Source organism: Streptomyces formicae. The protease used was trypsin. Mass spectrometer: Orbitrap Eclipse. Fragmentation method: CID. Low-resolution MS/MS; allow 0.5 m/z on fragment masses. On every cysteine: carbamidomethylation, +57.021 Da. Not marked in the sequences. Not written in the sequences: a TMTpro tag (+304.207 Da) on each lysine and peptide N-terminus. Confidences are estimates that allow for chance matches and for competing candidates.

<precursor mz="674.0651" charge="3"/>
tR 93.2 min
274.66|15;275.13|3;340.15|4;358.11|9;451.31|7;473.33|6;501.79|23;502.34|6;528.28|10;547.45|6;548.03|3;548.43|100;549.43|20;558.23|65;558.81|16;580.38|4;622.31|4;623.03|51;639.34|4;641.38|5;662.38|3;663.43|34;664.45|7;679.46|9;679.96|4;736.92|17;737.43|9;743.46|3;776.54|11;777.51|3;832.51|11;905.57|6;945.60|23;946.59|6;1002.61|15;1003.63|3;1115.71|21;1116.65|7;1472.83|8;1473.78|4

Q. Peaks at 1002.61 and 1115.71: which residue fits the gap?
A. The step is 113.10; leucine or isoleucine (L/I) has residue mass 113.08 and matches it.

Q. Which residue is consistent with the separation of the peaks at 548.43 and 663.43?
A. That is a gap of 115.00, so it matches aspartate (D) (residue mass 115.03).

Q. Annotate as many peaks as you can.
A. {"451.31": "y1 +K", "548.43": "y2 +P", "274.66": "y2++", "663.43": "y3 +D", "776.54": "y4 +L", "905.57": "y5 +E", "662.38": "b3 +VEE", "832.51": "b5 +GL", "945.60": "b6 +L", "473.33": "b6++", "1002.61": "b7 +G", "501.79": "b7++", "1115.71": "b8 +I", "558.23": "b8++", "623.03": "b9++ +E", "679.46": "b10++ +L", "1472.83": "b11 +D", "736.92": "b11++", "549.43": "y2 iso1", "664.45": "y3 iso1", "777.51": "y4 iso1", "946.59": "b6 iso1", "1003.63": "b7 iso1", "1116.65": "b8 iso1", "1473.78": "b11 iso1"}

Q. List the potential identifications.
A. VEEGLLGIELDPK
Certainty: 99%